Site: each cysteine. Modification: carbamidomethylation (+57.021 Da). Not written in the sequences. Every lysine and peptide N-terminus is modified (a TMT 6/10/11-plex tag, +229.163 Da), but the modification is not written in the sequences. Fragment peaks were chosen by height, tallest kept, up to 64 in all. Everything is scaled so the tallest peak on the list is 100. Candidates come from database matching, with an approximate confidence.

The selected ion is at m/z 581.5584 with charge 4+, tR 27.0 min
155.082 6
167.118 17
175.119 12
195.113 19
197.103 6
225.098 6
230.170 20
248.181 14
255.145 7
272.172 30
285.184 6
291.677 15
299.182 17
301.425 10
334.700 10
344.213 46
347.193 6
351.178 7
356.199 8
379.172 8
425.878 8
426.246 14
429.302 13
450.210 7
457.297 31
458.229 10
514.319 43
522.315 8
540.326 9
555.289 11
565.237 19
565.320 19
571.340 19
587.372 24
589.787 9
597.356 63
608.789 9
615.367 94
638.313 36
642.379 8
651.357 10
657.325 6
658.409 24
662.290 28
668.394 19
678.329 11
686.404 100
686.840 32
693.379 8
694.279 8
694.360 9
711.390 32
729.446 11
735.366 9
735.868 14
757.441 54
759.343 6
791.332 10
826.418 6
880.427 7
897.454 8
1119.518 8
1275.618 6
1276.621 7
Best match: NLGTAAPPPPGSHADEPGRPR, 0.99
Modified residues: only the fixed ones; Molecular formula: C97[13C]4H160N31[15N]O31; Calculated mass: 2322.2032 Da; Explained intensity: 81%; Cleavages seen: 16 of 20; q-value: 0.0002; Protein's organism: Mus musculus; Measured neutral mass: 2322.204 Da; Order not shown by the fragments: G11-H13, P17-R19
Fragment matches: 175.119 y1; 272.172 y2; 291.677 y5 2+; 711.390 y6; 356.199 y6 2+; 826.418 y7; 897.454 y8; 589.787 y11 2+; 1275.618 y12; 638.313 y12 2+; 425.878 y12 3+; 686.840 y13 2+; 458.229 y13 3+; 735.366 y14 2+; 344.213 b1; 457.297 b2; 514.319 b3; 615.367 b4; 686.404 b5; 757.441 b6; 255.145 y2-NH3; 565.320 y5-NH3; 693.379 y6-H2O; 694.360 y6-NH3; 347.193 y6-H2O 2+; 880.427 y8-NH3; 678.329 y13-NH3 2+; 597.356 b4-H2O; 668.394 b5-H2O; 429.302 a2; 587.372 a4; 658.409 a5; 729.446 a6; 155.082 int PG; 167.118 int PP-CO; 195.113 int PP; 197.103 int SH-CO; 225.098 int SH; 379.172 int PGSH; 450.210 int PGSHA; 565.237 int PGSHAD; 230.170 intact tag; 735.868 y14 2+ iso1; 1276.621 y12 iso1

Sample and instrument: Organism of origin: Mus musculus. The sample: run type: fraction series; material: hippocampus; time: 12 months of age; extract: RIPA-insoluble fraction (8 M urea, 2% SDS); tmt mix: wild type and N40K transgenic; fraction: 36. Protease for the digest: trypsin. MS2 spectra: HCD, acquired on Q Exactive HF.